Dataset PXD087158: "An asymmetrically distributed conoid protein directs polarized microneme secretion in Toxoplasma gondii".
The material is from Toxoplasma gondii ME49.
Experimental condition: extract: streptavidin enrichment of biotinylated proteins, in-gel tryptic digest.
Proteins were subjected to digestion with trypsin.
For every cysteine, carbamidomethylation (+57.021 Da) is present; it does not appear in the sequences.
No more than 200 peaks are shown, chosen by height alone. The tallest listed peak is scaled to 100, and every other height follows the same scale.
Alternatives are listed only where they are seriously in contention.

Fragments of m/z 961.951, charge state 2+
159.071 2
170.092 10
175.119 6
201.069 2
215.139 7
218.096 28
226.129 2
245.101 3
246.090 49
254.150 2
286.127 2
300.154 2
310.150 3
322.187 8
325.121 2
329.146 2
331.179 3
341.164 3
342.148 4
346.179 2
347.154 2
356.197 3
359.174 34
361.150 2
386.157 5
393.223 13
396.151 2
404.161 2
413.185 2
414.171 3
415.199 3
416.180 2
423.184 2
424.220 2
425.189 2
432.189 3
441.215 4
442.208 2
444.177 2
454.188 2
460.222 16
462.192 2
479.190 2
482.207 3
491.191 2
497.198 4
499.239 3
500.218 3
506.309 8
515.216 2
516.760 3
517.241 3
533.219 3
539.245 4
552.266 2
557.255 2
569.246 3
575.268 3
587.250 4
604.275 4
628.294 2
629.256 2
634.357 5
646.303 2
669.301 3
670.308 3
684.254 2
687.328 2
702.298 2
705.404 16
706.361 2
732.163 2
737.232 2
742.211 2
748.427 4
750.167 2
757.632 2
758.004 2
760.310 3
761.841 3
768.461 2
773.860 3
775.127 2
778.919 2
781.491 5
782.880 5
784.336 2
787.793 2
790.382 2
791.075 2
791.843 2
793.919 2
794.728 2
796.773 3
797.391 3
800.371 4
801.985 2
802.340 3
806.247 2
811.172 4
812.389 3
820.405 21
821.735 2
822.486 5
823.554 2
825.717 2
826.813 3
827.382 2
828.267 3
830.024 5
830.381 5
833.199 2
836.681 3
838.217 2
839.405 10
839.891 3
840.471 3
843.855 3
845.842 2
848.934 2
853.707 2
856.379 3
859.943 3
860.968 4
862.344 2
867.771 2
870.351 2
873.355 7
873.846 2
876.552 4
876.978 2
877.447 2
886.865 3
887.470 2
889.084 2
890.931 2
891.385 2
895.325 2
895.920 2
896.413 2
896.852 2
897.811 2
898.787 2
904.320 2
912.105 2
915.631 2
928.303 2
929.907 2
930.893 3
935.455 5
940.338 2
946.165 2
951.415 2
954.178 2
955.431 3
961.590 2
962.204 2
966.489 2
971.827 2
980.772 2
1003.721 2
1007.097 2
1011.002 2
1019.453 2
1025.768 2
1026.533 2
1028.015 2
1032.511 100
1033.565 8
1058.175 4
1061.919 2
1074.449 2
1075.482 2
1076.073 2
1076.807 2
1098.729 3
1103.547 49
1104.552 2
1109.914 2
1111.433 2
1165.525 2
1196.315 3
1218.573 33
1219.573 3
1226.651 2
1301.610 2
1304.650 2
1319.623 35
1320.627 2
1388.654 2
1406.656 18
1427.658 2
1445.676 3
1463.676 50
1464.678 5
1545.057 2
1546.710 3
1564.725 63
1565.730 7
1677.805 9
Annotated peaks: 175.119 y_1; 215.139 internal LT; 218.096 a_2; 246.090 b_2; 322.187 y_2; 331.179 a_3; 341.164 b_3-H2O; 342.148 b_3-NH3; 346.179 internal MLT; 347.154 internal TGST; 359.174 b_3; 393.223 y_3; 442.208 b_4-H2O; 460.222 b_4; 500.218 b_5-NH3; 506.309 y_4; 516.760 y_9^2; 517.241 b_5; 587.250 b_6-NH3; 604.275 b_6; 705.404 y_6; 773.860 y_15-H2O^2; 802.340 b_8-H2O; 839.405 y_16^2; 891.385 b_9; 895.920 y_17-H2O^2; 896.413 y_17-NH3^2; 935.455 y_8; 1032.511 y_9; 1103.547 y_10; 1104.552 y_10 iso1; 1218.573 y_11; 1219.573 y_11 iso1; 1301.610 y_12-H2O; 1319.623 y_12; 1320.627 y_12 iso1; 1388.654 y_13-H2O; 1406.656 y_13; 1445.676 y_14-H2O; 1463.676 y_14; 1464.678 y_14 iso1; 1546.710 y_15-H2O; 1564.725 y_15; 1565.730 y_15 iso1; 1677.805 y_16
Proposed sequence: NMLTGSTDAPDDAQLAFR - firm, 99%
Modified residues: none
Molecular formula: C80H127N23O30S
Matched intensity: 61%
Bonds covered: 14 of 17
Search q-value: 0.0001